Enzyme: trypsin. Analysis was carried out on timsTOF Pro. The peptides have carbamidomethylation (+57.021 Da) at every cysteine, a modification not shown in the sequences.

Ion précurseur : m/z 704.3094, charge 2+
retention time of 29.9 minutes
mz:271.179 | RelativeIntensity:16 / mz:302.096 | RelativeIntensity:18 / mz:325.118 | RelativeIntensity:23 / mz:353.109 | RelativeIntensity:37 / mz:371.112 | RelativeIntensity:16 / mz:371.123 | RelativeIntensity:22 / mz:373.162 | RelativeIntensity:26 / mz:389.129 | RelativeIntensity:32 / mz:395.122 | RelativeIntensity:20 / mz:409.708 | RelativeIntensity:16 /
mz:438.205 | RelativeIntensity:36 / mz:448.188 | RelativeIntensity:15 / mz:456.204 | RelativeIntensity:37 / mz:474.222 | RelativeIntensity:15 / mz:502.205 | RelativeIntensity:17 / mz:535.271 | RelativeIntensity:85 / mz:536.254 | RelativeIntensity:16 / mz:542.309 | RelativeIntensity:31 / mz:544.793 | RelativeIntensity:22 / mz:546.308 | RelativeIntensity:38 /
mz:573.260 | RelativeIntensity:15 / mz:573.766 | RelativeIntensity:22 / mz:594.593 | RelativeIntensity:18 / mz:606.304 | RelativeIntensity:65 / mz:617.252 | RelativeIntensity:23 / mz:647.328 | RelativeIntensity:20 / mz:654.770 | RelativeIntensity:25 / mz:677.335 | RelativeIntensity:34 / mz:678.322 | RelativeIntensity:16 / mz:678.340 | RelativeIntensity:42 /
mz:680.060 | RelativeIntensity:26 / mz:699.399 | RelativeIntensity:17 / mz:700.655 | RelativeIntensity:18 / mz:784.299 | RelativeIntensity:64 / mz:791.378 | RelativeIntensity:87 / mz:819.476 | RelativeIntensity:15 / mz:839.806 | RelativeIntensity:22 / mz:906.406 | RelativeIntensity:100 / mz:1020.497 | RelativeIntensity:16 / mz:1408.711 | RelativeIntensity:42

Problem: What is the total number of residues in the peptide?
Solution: A total of 13 residues.

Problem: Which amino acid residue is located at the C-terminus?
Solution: Arginine, symbol R.

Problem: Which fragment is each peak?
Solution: y4 535.27, y5 +A 606.30, y6 +A 677.34, y7 +N 791.38, y8 +D 906.41, b3 +EDG 302.10, b4 +S 389.13, b5 +L 502.21, b6 +D 617.25, y2-NH3 271.18, y11-NH3++ 573.77, b4-H2O 371.12, b8-H2O 784.30

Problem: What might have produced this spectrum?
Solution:
#1 EDGSLDNAASCLR: near certain, 99%

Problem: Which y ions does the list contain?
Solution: y4, y5, y6, y7 and y8.

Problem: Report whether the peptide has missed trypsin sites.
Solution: It has none.

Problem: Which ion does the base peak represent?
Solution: m/z 906.406 = y8; the last 8 residues (DNAASCLR), charge 1+.